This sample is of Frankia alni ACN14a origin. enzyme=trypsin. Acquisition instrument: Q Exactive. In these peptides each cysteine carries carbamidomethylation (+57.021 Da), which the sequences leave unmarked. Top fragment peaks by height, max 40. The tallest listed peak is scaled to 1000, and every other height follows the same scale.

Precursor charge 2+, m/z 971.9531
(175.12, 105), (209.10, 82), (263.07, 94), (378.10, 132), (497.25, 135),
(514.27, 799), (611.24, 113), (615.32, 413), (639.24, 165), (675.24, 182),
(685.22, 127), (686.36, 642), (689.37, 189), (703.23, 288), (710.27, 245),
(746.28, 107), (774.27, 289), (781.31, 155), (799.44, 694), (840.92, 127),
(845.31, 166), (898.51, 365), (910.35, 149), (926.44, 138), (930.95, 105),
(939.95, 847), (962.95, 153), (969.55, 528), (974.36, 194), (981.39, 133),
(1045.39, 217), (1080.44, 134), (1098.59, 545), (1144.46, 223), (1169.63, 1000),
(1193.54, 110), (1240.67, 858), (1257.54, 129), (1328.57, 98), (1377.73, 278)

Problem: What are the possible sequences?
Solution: M[Oxidation]DDSTHAAEAVIATPAGNR, probability 0.98

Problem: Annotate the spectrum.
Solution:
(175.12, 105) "y1", (209.10, 82) "int(HA)", (263.07, 94) "b2", (378.10, 132) "b3", (497.25, 135) "y5-17",
(514.27, 799) "y5", (611.24, 113) "?", (615.32, 413) "y6", (639.24, 165) "b6-64", (675.24, 182) "a6",
(685.22, 127) "b6-18", (686.36, 642) "y7", (689.37, 189) "y14^2+", (703.23, 288) "b6", (710.27, 245) "b7-64",
(746.28, 107) "a7", (774.27, 289) "b7", (781.31, 155) "b8-64", (799.44, 694) "y8", (840.92, 127) "y17^2+",
(845.31, 166) "b8", (898.51, 365) "y9", (910.35, 149) "b9-64", (926.44, 138) "?", (930.95, 105) "?",
(939.95, 847) "parent-64^2+", (962.95, 153) "parent-18^2+", (969.55, 528) "y10", (974.36, 194) "b9", (981.39, 133) "b10-64",
(1045.39, 217) "b10", (1080.44, 134) "?", (1098.59, 545) "y11", (1144.46, 223) "b11", (1169.63, 1000) "y12",
(1193.54, 110) "b12-64", (1240.67, 858) "y13", (1257.54, 129) "b12", (1328.57, 98) "b13", (1377.73, 278) "y14"

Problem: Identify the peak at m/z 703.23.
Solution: m/z 703.23 is assigned as b6, that is, the first 6 residues (MDDSTH), charge 1+.

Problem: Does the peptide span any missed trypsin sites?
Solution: No.